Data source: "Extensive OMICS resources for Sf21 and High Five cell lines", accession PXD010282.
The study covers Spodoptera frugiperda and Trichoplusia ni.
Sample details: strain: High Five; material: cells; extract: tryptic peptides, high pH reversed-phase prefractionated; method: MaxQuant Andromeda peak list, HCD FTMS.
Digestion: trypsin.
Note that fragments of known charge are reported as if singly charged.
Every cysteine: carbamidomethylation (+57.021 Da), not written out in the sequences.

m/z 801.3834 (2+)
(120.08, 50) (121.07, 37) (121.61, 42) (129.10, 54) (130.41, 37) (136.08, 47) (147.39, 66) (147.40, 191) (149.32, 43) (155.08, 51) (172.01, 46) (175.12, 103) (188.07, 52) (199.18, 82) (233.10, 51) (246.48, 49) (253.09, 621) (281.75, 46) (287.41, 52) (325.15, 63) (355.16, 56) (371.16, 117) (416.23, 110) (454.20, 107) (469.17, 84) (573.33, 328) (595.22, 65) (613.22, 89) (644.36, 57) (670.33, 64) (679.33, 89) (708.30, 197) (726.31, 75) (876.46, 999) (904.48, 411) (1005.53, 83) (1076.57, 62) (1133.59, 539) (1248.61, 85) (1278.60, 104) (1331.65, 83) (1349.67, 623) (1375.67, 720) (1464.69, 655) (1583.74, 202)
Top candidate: HDTDGSIPQELFSR, probability 0.99
PTMs: none
Precursor neutral mass: 1600.752 Da
Labelled peaks:
ion	m/z
immonium F	120.08
y1	175.12
b2	253.09
internal PQE	355.16
b4	469.17
b6-H2O	595.22
b6	613.22
b7-H2O	708.30
b7	726.31
y7	876.46
y9	1076.57
y10	1133.59
y11	1248.61
y12-H2O	1331.65
y12	1349.67
y13	1464.69